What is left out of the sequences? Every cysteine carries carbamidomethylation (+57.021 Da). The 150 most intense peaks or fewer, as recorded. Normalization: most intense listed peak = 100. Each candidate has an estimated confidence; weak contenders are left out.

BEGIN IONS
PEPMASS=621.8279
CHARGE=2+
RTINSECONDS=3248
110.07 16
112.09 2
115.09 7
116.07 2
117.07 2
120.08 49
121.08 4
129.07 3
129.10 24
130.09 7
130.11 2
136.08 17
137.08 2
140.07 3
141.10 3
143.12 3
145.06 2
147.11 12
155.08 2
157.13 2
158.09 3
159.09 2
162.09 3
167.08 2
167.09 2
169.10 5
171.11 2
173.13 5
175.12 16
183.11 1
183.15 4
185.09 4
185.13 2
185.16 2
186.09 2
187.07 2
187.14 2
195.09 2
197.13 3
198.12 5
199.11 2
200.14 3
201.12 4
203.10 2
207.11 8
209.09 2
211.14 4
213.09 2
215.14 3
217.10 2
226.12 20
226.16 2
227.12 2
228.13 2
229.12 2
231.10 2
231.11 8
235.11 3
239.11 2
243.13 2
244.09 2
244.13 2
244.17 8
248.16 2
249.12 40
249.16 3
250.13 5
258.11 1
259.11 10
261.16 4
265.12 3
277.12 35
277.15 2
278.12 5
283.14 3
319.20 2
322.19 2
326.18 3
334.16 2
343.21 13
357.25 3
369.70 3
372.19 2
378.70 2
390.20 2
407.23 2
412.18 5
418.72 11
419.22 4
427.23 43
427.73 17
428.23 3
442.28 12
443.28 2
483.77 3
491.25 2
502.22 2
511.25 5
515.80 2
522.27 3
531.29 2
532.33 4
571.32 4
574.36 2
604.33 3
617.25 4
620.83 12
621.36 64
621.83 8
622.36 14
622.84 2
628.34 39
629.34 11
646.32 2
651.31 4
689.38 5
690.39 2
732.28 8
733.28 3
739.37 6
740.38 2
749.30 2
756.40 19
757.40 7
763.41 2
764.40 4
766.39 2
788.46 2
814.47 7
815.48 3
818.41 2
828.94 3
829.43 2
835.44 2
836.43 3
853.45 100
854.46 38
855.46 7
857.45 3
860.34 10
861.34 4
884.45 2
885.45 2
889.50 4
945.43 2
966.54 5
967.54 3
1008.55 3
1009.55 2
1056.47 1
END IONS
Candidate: EFLPQGEVPAR
Est. probability: 0.99
Chemical formula: C56H87N15O17
Error: +0.7 ppm
Intensity explained: 59%
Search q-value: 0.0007
Observed mass: 1241.641 Da
Order taken from the database: E1-F2, P9-A10
Ions assigned:
112.09	immonium R-NH3
120.08	immonium F
121.08	immonium F 13C
141.10	PA-CO internal
158.09	y1-NH3
169.10	PA internal
175.12	y1
183.15	LP-CO internal
186.09	QG internal
187.07	GE internal
197.13	VP internal
198.12	PQ-CO internal
201.12	EV-CO internal
211.14	LP internal
226.12	PQ internal
227.12	PQ internal 13C
229.12	EV internal
249.12	a2
250.13	a2 13C
259.11	b2-H2O
277.12	b2
278.12	b2 13C
283.14	PQG internal
326.18	y3-NH3
343.21	y3
369.70	y7-H2O++
372.19	b3-H2O
378.70	y7++
390.20	b3
412.18	PQGE internal
418.72	y8-NH3++
419.22	y8-NH3++ 13C
427.23	y8++
427.73	y8++ 13C
428.23	y8++ 13C2
442.28	y4
443.28	y4 13C
483.77	y9++
511.25	PQGEV internal
571.32	y5
628.34	y6
629.34	y6 13C
739.37	y7-NH3
740.38	y7-NH3 13C
756.40	y7
757.40	y7 13C
835.44	y8-H2O
836.43	y8-NH3
853.45	y8
854.46	y8 13C
855.46	y8 13C2
966.54	y9
967.54	y9 13C
Looks chimeric with: RDETDDQITVDAALATK/3 at m/z 621.31, with y1 147.11, y2 248.16, y3 319.20, b4 502.22, y6 574.36, b5 617.25, y7 689.38, b6 732.28, b7 860.34, y9 889.50

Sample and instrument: The digest was prepared with trypsin. Fragmentation was carried out by HCD, with Orbitrap Exploris 480 as the instrument.